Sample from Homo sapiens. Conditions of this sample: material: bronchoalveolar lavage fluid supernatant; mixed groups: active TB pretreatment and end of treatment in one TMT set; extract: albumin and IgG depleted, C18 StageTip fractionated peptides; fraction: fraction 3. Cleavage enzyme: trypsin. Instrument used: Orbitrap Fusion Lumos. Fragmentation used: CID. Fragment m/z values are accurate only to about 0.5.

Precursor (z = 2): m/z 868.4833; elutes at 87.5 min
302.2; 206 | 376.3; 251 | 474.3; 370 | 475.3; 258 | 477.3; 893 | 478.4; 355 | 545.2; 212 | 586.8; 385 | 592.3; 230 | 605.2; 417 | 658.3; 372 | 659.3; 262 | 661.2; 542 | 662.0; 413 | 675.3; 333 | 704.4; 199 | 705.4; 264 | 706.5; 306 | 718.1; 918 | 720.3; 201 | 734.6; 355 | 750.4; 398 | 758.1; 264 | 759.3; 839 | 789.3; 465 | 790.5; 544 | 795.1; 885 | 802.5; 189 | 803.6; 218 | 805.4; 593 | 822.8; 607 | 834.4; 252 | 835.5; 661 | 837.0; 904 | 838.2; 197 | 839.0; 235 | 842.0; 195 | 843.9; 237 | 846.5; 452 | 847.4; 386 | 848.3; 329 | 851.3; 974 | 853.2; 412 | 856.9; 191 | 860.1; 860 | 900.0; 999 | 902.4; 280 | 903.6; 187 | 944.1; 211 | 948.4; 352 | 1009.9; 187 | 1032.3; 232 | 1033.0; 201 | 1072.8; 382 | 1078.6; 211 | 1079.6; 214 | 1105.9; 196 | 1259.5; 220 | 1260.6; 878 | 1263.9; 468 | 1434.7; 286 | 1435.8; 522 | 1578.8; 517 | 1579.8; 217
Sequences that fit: {"[TMT6plex]-EDALMLELDTK[TMT6plex]": "fairly confident"}
Mods: a TMT 6/10/11-plex tag on the N-terminus and a TMT 6/10/11-plex tag on K11
Elemental formula: C70[13C]8H132N14[15N]2O25S
Calculated mass: 1734.9479 Da
Precursor mass error: +2.4 ppm
Share of listed intensity explained: 18%
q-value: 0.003
From protein: Mucin-2 (MUC2, Q02817)
Position in protein: 150-160
Protein's organism: Homo sapiens
Order taken from the database: E1-D2
Fragment ions:
mz,ion
376.3,y1
474.3,b2
477.3,y2
478.4,y2 M+1
545.2,b3
592.3,y3
658.3,b4
705.4,y4
789.3,b5
834.4,y5
902.4,b6
903.6,b6 M+1
1078.6,y7
1259.5,b9